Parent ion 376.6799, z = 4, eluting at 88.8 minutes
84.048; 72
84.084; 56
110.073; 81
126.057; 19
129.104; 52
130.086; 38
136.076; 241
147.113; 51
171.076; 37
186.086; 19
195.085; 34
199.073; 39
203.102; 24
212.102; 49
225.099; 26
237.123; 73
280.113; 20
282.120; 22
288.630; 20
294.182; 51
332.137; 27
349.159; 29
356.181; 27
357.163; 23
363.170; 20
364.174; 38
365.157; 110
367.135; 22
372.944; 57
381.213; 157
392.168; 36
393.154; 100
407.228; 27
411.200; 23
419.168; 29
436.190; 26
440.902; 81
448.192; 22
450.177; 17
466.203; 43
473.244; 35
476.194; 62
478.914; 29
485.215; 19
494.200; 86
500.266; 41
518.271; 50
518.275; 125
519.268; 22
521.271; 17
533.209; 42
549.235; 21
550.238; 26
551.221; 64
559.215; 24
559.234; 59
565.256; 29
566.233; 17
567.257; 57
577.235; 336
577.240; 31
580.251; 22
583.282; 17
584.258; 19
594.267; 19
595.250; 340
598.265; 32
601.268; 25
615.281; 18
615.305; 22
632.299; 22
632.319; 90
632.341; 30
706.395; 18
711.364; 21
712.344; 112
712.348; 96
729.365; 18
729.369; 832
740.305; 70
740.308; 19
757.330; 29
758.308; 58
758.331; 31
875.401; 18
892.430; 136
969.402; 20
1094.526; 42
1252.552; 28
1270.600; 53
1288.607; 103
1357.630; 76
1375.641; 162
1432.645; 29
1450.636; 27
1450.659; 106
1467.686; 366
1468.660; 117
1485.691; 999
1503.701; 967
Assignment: QSGHTTYPNHSFK
Estimated probability: 99%
Could also be: none found
Mods: none
Elemental formula: C66H94N20O21
Error: +0.2 ppm
Intensity explained: 50%
Bonds covered: 11 of 12
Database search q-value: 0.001
Precursor neutral mass: 1502.690 Da
Residues the ladder does not order: none
Matched peaks: 1503.701 parent, 729.369 y6, 595.250 b6-NH3, 136.076 imm(Y), 1375.641 y12, 381.213 y3, 892.430 y7, 712.344 y6-NH3, 1288.607 y11, 393.154 b4-NH3, 632.319 y5, 494.200 b5-NH3, 110.073 imm(H), 1357.630 y12-H2O, 758.308 b7-NH3, 1270.600 y11-H2O, 129.104 y1-H2O, 147.113 y1, 294.182 y2, 518.271 y4, 1094.526 y9, 500.266 y4-H2O, 199.073 b2-NH3, 130.086 y1-NH3, 392.168 b4-H2O, 757.330 b7-H2O, 349.159 int PNH, 356.181 y6-H2O^2, 411.200 y10^3, 282.120 int SGH, 711.364 y6-H2O, 969.402 b9-NH3, 594.267 b6-H2O, 875.401 y7-NH3

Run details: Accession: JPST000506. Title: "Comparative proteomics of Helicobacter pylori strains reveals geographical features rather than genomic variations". Sample conditions: organism: Helicobacter pylori. Digest: trypsin.